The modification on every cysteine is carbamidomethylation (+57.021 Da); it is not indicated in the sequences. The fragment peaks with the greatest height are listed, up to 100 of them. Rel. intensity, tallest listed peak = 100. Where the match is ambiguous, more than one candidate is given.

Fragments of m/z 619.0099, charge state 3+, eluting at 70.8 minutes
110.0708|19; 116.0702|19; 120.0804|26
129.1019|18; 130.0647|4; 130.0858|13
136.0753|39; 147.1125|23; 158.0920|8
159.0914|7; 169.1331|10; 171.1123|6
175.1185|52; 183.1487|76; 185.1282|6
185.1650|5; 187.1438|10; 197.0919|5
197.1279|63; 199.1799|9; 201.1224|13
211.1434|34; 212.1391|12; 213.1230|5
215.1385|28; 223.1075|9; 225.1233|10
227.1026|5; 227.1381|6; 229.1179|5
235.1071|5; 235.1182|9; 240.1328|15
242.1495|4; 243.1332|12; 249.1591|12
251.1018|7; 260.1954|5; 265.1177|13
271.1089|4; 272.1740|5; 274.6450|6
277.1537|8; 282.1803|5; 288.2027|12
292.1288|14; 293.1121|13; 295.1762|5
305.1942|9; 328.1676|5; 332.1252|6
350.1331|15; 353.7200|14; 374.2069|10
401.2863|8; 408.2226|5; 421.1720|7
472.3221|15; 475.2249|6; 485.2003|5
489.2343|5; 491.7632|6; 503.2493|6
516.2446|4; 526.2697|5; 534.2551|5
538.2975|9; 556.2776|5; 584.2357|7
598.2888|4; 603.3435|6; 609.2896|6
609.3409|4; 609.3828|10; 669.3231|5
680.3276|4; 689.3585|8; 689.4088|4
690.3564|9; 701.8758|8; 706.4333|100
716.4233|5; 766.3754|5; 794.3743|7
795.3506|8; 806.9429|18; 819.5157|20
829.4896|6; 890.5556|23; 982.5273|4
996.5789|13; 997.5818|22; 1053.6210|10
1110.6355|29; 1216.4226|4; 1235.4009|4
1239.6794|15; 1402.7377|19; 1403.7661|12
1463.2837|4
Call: (ac)-TVPIYEGYALPHAILR (prob. 0.99)
Mods: acetylation on the N-terminus
Cleavages seen: 13 of 15
Order not fixed by the main ion series: T1-V2, P3-I4
Matched peaks: {"immonium H": 110.0708, "a1": 116.0702, "immonium Y": 136.0753, "y1-NH3": 158.0920, "VP-CO internal": 169.1331, "y1": 175.1185, "PI-CO internal": 183.1487, "AL internal": 185.1282, "VP internal": 197.1279, "PI internal": 211.1434, "a2": 215.1385, "b2-H2O": 225.1233, "YA internal": 235.1071, "PH internal": 235.1182, "b2": 243.1332, "IY-CO internal": 249.1591, "YE-CO internal": 265.1177, "IY internal": 277.1537, "ALP internal": 282.1803, "y2": 288.2027, "GYA internal": 292.1288, "YE internal": 293.1121, "y5^2": 305.1942, "YEG-H2O internal": 332.1252, "YEG internal": 350.1331, "y6^2": 353.7200, "PIY internal": 374.2069, "y3": 401.2863, "EGYA internal": 421.1720, "y4": 472.3221, "PIYE internal": 503.2493, "y14^3": 538.2975, "y5": 609.3828, "y6-NH3": 689.4088, "y12^2": 701.8758, "y6": 706.4333, "y14^2": 806.9429, "y7": 819.5157, "y8": 890.5556, "y9": 1053.6210, "y10": 1110.6355, "y11": 1239.6794, "y12": 1402.7377}

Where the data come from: Organism: Homo sapiens. The sample: clinical group: histologically normal; time: adult; material: testis; extract: SDS-PAGE gel protein fractionation; method: gel fractionation, LTQ Orbitrap Elite; fraction: 16. The data were collected using HCD fragmentation.